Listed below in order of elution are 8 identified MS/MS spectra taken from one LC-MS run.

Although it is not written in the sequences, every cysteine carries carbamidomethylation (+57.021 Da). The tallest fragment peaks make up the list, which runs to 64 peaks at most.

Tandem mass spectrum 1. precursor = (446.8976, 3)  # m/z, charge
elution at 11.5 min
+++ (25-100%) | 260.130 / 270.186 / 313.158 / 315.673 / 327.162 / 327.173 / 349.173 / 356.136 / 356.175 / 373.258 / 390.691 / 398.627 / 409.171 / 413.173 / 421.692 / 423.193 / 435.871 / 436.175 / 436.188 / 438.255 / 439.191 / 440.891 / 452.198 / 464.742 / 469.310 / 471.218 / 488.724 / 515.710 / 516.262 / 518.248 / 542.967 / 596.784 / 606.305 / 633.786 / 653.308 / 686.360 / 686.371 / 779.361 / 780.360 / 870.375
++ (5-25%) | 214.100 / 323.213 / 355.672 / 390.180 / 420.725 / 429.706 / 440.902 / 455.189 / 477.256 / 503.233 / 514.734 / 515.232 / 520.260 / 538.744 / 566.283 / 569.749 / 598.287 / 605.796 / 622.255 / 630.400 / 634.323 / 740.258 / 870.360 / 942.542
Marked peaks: 469.310 y4, 686.360 y6 +GC, 270.186 b2 +IR, 516.262 b4 +DM, 653.308 b5 +H, 327.162 b5^2, 355.672 b6^2 +G, 870.375 b7 +C, 596.784 b10^2 +PPK, 440.891 parent-H2O^3
Leading candidate: IRDMHGCPPKK - 0.99
Modifications: only the fixed ones
Calculated mass: 1337.6696 Da
Precursor error: +1.0 ppm
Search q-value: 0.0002
Stretches of unproven order: I1-R2, D3-M4, P8-K10

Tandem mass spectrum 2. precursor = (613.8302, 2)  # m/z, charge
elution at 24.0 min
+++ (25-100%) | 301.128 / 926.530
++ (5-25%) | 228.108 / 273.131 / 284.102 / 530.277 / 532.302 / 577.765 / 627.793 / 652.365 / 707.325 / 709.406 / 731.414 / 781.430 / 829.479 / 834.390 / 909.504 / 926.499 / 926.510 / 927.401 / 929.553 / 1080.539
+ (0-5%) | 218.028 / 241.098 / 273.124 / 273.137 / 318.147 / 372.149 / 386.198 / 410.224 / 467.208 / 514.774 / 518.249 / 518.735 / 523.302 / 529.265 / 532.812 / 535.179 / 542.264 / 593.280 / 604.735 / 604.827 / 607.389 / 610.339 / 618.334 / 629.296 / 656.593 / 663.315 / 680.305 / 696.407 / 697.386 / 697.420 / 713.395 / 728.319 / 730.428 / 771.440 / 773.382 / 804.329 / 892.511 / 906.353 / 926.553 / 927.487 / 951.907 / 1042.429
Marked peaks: 518.249 y4, 829.479 y7 +VLV, 926.530 y8 +P, 532.302 y9^2 +H, 301.128 b2 +YH, 610.339 b5 +PVL, 709.406 b6 +V, 1080.539 b9 +NEQ, 386.198 y3-H2O, 713.395 y6-NH3, 909.504 y8-NH3, 523.302 y9-H2O^2, 273.137 a2, 604.827 parent-H2O^2, 372.149 NEQ internal, 652.365 PVLVNE internal
Leading candidate: YHPVLVNEQK - 0.99
Modifications: none
Calculated mass: 1225.6455 Da
Precursor error: +0.3 ppm
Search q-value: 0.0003
Stretches of unproven order: V4-L5, N7-Q9

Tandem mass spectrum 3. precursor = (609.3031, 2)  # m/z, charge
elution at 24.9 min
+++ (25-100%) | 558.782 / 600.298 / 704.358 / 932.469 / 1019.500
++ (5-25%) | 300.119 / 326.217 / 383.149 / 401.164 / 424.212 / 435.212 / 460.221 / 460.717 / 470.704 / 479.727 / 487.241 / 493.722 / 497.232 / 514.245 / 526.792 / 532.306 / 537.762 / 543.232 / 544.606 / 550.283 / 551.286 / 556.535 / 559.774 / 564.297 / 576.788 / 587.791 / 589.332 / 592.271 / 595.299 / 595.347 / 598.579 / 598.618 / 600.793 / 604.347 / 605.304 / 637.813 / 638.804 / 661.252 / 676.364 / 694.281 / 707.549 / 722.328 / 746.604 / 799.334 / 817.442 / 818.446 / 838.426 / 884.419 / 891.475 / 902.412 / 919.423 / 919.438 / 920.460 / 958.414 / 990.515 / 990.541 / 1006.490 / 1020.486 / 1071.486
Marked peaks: 589.332 y5, 704.358 y6 +D, 817.442 y7 +L, 932.469 y8 +D, 1019.500 y9 +S, 558.782 y10^2 +P, 401.164 b4, 514.245 b5 +L, 958.414 b9, 1071.486 b10 +L, 600.298 parent-H2O^2, 600.793 parent-NH3^2, 300.119 PSD internal, 818.446 y7 isotope
Leading candidate: TPSDLDSNQLK - 0.99
Modifications: none
Calculated mass: 1216.5935 Da
Precursor error: -1.6 ppm
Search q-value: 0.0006
Stretches of unproven order: S7-Q9

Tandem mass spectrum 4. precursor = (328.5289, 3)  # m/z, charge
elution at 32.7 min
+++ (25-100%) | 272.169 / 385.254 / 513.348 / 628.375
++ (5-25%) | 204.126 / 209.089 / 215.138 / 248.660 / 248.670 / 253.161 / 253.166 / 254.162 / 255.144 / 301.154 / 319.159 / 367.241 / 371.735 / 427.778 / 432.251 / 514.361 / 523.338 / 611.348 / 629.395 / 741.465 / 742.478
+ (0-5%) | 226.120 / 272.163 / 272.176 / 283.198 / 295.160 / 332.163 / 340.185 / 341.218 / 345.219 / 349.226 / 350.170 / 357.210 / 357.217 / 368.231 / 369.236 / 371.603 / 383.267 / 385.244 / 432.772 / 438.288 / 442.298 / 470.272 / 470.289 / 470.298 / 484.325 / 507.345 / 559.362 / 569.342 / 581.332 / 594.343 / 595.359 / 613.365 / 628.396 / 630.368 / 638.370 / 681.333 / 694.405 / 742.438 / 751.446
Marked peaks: 272.169 y2 +PR, 385.254 y3 +L, 513.348 y4 +K, 628.375 y5 +D, 741.465 y6 +I, 427.778 y7^2 +L, 254.162 y2-H2O, 255.144 y2-NH3, 367.241 y3-H2O, 368.231 y3-NH3, 611.348 y5-NH3, 581.332 b5-H2O, 694.405 b6-H2O, 215.138 a2, 357.210 IDK internal, 470.298 LIDK internal
Leading candidate: ELIDKLPR - 0.90
Modifications: none
Calculated mass: 982.5811 Da
Precursor error: -16.5 ppm
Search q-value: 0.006
Stretches of unproven order: P7-R8

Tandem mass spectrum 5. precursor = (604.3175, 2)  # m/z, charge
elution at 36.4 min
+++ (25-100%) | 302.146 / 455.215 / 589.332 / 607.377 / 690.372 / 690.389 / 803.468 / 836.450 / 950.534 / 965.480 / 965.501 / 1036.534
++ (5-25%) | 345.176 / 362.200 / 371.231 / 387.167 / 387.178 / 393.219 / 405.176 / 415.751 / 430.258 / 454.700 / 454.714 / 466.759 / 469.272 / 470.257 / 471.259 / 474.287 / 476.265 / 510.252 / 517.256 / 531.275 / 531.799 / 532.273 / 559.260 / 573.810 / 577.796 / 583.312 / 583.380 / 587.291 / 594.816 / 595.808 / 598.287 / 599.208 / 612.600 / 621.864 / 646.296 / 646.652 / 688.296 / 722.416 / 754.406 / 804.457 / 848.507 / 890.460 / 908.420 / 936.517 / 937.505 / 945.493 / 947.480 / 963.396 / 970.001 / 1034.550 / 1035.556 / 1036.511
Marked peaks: 362.200 y3 +QSK, 589.332 y5 +NL, 690.372 y6 +T, 803.468 y7 +L, 950.534 y8 +F, 405.176 b3 +EQF, 345.176 y3-NH3, 466.759 y8-H2O^2, 531.275 y9-NH3^2, 387.167 b3-H2O, 595.808 parent-NH3^2
Leading candidate: EQFLTNLQSK - 0.99
Modifications: none
Calculated mass: 1206.6245 Da
Precursor error: -3.3 ppm
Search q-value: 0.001
Stretches of unproven order: E1-Q2, N6-L7, Q8-K10

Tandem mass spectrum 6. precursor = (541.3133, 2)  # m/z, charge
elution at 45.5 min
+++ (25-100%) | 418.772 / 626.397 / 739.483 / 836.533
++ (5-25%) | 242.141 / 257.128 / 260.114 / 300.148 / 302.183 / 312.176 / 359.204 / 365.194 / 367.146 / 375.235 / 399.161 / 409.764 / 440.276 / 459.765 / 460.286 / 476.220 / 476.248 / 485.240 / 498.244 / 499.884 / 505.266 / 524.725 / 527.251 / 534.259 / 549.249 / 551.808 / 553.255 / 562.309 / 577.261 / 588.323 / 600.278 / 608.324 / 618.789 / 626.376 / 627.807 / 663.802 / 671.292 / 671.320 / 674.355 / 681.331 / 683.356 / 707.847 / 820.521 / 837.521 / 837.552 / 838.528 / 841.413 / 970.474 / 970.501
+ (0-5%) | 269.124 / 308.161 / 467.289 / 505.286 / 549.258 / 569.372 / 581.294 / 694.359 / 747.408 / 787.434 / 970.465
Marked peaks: 569.372 y5, 626.397 y6 +G, 739.483 y7 +I, 836.533 y8 +P, 418.772 y8^2, 608.324 b6-H2O
Leading candidate: MNPIGLAPLR - 0.90
Modifications: none
Calculated mass: 1080.6114 Da
Precursor error: +0.6 ppm
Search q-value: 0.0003
Stretches of unproven order: M1-N2, L6-R10

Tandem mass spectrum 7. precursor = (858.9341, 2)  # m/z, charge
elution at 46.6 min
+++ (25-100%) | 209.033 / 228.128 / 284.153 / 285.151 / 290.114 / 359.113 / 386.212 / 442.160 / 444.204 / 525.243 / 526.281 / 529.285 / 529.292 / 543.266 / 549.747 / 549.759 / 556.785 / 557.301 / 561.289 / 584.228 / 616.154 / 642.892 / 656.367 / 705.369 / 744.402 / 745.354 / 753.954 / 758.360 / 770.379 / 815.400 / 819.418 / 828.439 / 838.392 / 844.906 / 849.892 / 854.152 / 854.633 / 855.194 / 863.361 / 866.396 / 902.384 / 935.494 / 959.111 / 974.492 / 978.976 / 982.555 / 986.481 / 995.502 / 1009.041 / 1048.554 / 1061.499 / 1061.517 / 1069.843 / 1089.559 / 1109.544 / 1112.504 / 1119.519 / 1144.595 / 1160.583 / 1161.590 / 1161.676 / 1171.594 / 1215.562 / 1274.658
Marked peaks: 974.492 y8, 1061.517 y9 +S, 1160.583 y10 +V, 444.204 b4, 557.301 b5 +I, 656.367 b6 +V, 1215.562 b11
Leading candidate: NITDIVSEDDINQIK - 0.90
Modifications: none
Calculated mass: 1715.8578 Da
Precursor error: -2.4 ppm
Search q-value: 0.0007
Stretches of unproven order: N1-D4, E8-I11, N12-K15

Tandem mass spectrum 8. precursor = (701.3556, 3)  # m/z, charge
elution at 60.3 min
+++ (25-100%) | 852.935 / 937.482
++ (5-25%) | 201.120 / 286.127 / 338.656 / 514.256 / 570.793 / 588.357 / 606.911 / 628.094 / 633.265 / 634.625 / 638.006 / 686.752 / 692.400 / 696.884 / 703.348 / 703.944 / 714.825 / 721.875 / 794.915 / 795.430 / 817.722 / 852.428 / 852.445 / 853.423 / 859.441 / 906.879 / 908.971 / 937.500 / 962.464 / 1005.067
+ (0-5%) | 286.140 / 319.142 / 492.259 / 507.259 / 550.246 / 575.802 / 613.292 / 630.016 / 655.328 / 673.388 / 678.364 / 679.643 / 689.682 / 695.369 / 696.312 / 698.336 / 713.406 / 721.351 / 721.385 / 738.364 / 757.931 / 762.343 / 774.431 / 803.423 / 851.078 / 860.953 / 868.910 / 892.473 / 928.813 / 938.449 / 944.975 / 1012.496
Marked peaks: 1012.496 y8, 570.793 y9^2 +K, 721.385 y12^2 +STL, 794.915 y13^2 +F, 852.428 y14^2 +D, 908.971 y15^2 +I, 937.482 y16^2 +G, 286.140 b3 +DLG, 514.256 b5 +ID, 201.120 a2
Leading candidate: DLGIDFSTLKPSLYEEFK - 0.90
Modifications: none
Calculated mass: 2101.0619 Da
Precursor error: -8.1 ppm
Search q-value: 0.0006
Stretches of unproven order: D1-L2, S7-L9, P11-K18

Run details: Species sampled: Candidatus Lokiarchaeum ossiferum. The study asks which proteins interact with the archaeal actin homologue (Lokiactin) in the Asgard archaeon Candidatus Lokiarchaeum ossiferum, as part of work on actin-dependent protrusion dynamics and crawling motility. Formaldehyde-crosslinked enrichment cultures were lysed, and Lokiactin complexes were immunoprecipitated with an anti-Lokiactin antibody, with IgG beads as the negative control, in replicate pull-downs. Recorded for this sample: material: formaldehyde-crosslinked cell lysate; treatment: anti-Lokiactin antibody pull-down; extract: immunoprecipitation, on-bead digest. Digestion: trypsin. Instrument: timsTOF HT.